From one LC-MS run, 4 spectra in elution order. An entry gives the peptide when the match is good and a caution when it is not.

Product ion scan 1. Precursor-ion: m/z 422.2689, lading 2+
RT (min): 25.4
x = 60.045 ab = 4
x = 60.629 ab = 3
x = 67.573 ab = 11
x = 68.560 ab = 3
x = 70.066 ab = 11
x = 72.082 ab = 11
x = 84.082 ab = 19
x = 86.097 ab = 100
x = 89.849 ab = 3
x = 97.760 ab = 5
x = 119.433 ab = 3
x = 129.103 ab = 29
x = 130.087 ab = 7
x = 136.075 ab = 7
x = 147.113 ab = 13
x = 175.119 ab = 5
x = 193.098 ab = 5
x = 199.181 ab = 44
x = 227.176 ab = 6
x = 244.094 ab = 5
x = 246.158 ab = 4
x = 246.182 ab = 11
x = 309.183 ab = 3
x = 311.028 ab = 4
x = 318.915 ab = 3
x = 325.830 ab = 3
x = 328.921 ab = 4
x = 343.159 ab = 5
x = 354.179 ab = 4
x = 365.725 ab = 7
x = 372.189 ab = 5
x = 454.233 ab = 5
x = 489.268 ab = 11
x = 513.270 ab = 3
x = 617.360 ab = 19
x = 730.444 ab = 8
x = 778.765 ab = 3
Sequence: IIKNEVK (medium, 70%) or something unlisted (very low, 30%)
Fragment assignments: 86.097 (imm L/I) | 199.181 (a2) | 129.103 (y1-H2O) | 617.360 (y5) | 84.082 (imm K-NH3) | 147.113 (y1) | 489.268 (y4) | 246.182 (y2) | 72.082 (imm V) | 730.444 (y6) | 365.725 (y6 2+) | 130.087 (y1-NH3) | 227.176 (b2) | 244.094 (NE internal) | 372.189 (KNE internal) | 343.159 (NEV internal) | 354.179 (KNE-H2O internal) | 309.183 (y5 2+)

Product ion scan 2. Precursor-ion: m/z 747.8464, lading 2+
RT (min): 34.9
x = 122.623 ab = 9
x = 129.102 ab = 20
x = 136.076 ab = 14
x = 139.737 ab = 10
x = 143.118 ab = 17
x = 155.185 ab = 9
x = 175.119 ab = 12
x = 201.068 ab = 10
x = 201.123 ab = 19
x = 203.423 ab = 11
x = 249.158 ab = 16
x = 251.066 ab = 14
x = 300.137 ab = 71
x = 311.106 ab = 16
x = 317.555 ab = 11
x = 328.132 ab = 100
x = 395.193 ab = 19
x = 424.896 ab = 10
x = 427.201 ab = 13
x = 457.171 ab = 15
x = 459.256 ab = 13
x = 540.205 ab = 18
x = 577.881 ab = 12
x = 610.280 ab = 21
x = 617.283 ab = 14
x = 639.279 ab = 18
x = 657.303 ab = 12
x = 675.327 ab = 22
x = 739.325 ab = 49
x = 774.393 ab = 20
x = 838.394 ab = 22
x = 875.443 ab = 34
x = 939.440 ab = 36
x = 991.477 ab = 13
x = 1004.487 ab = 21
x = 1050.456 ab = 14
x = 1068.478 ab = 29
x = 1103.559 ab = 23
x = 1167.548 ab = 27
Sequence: none found

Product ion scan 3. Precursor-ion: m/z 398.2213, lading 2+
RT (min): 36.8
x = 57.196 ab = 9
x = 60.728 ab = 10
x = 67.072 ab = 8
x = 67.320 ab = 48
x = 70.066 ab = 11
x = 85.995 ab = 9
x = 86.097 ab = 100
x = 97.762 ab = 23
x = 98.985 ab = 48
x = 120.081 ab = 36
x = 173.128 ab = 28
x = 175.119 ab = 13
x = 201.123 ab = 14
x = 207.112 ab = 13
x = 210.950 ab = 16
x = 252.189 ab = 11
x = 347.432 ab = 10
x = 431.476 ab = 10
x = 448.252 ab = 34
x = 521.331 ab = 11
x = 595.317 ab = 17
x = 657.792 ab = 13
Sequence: LSFSVSR (low, 60%) or something unlisted (low, 40%)
Fragment assignments: 86.097 (imm L/I) | 120.081 (imm F) | 448.252 (y4) | 173.128 (a2) | 595.317 (y5) | 201.123 (b2) | 175.119 (y1)

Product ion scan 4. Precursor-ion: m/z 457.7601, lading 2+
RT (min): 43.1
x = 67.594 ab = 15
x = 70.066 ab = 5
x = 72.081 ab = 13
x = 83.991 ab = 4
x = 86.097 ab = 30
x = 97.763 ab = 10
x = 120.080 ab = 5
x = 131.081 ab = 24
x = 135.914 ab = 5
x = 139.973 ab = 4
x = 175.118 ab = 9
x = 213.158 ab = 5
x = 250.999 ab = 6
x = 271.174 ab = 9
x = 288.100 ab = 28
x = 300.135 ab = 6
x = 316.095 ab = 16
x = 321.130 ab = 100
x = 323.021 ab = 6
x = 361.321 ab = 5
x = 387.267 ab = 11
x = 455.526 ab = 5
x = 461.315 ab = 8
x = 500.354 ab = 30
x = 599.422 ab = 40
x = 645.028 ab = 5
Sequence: unassigned

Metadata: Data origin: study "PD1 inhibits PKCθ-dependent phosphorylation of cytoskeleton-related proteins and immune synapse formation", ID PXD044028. Sample origin: Homo sapiens. Conditions of this sample: material: primary CD4 T cells; extract: anti-PKCθ immunoprecipitation. The protease used was trypsin.